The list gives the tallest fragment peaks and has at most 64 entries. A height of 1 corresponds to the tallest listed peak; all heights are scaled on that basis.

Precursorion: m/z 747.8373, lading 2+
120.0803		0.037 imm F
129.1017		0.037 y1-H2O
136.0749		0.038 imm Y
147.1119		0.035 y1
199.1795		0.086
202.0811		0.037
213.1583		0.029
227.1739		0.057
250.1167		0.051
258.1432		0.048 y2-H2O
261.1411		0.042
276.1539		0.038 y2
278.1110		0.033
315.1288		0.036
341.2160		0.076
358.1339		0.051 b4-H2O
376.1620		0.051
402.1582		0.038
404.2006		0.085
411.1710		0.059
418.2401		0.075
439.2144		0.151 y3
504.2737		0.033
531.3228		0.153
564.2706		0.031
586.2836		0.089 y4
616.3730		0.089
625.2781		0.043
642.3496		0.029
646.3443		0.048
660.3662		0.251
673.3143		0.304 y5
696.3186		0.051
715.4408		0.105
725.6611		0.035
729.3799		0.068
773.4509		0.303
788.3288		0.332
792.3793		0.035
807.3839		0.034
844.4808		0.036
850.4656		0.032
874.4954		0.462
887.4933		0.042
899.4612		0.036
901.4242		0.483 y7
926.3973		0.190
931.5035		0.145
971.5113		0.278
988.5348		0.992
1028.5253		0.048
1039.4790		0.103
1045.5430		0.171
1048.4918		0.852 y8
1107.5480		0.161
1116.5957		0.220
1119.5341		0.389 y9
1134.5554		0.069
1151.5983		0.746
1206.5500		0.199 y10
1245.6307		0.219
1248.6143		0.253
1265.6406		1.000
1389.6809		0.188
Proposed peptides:
  SSNSAFLDSFYEK | 99%
Monoisotopic mass: 1493.6674 Da; Mass error: -4.9 ppm; Explained intensity: 26%; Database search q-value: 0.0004; From protein: NADH dehydrogenase [ubiquinone] 1 alpha subcomplex subunit 6 (PPAR00522_LOCUS435, A0A7S0UM40); Protein positions: 115-127

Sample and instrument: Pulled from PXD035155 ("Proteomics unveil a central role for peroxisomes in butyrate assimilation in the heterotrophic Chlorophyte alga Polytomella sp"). Sample organism: Polytomella sp. SAG 198.80. Proteins were cut into peptides with trypsin. Data were collected on Q Exactive HF.